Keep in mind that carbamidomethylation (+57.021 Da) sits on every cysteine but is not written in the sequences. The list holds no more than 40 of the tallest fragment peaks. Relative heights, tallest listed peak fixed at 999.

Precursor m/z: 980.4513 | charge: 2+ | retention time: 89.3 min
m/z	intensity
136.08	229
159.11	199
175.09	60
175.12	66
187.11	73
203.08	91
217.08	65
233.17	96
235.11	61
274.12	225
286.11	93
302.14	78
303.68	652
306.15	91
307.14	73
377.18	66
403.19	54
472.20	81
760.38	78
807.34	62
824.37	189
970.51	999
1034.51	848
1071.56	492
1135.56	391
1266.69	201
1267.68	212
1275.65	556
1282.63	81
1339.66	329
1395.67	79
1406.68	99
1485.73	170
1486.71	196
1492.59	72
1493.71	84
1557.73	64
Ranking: {"SVDTSMGFTPLGGVM(+15.99)MGTR": "55%", "SVDTSMGFTPLGGVMM(+15.99)GTR": "45%"}
The site of the modification is ambiguous.
Species: Streptococcus mutans
Annotated peaks for the leading candidate: 175.12 is y1; 824.37 is y8; 1034.51 is y10; 1135.56 is y11; 1282.63 is y12; 1339.66 is y13; 1557.73 is y15; 187.11 is b2; 302.14 is b3; 403.19 is b4; 760.38 is y8-CH4SO; 970.51 is y10-CH4SO; 1071.56 is y11-CH4SO; 1275.65 is y13-CH4SO; 472.20 is b5-H2O; 807.34 is b8-H2O; 159.11 is a2; 306.15 is int GFT

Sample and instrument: Source species: Streptococcus mutans serotype C. Streptococcus mutans wild type and deletion mutants of sortase A and the 4'-phosphopantetheinyl transferase Sfp were compared. These runs are the proteomes of cytoplasmic membrane preparations from each strain. The design tests how the gene deletions change the membrane proteome. Recorded for this sample: material: cytoplasmic membrane; medium: Terleckyj defined medium; genotype: wild type. The peptides come from proteins digested with trypsin. MS instrument: Q Exactive HF.